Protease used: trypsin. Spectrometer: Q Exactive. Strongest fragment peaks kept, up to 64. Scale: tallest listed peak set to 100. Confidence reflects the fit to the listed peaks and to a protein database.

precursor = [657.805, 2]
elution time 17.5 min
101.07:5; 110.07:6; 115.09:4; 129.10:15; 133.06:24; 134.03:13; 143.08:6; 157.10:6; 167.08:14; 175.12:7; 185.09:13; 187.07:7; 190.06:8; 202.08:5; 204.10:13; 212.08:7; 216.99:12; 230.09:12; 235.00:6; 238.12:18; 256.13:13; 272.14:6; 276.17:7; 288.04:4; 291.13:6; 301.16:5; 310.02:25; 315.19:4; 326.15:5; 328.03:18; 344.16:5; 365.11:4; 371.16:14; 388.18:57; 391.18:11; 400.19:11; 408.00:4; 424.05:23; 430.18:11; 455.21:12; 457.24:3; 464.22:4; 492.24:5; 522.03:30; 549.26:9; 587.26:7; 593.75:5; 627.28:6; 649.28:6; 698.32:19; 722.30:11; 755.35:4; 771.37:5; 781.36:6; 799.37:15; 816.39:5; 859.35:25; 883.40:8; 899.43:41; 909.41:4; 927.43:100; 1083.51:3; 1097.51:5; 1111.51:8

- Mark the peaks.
  927.43 [b10], 388.18 [y4], 899.43 [a10], 133.06 [y1], 698.32 [b8], 238.12 [int(PSA-18)], 799.37 [b9], 371.16 [y4-17], 167.08 [int(PS-18)], 185.09 [int(PS)], 204.10 [y2], 256.13 [int(PSA)], 455.21 [b10-18^2+], 400.19 [b9^2+], 391.18 [b9-18^2+], 1111.51 [b12], 187.07 [y2-17], 627.28 [b7], 781.36 [b9-18], 291.13 [y3], 157.10 [int(PS-28)], 272.14 [b2], 649.28 [p-17^2+], 101.07 [immonium Q], 202.08 [int(SGG)], 909.41 [b10-18], 464.22 [b10^2+]

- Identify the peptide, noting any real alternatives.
  DRPSGGGATQPSAN
ID confidence: 99%
Other candidates: none found

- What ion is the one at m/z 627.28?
  m/z 627.28 = b7; the first 7 residues (DRPSGGG), charge 1+.

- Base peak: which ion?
  m/z 927.43 represents b10, namely the first 10 residues (DRPSGGGATQ), charge 1+.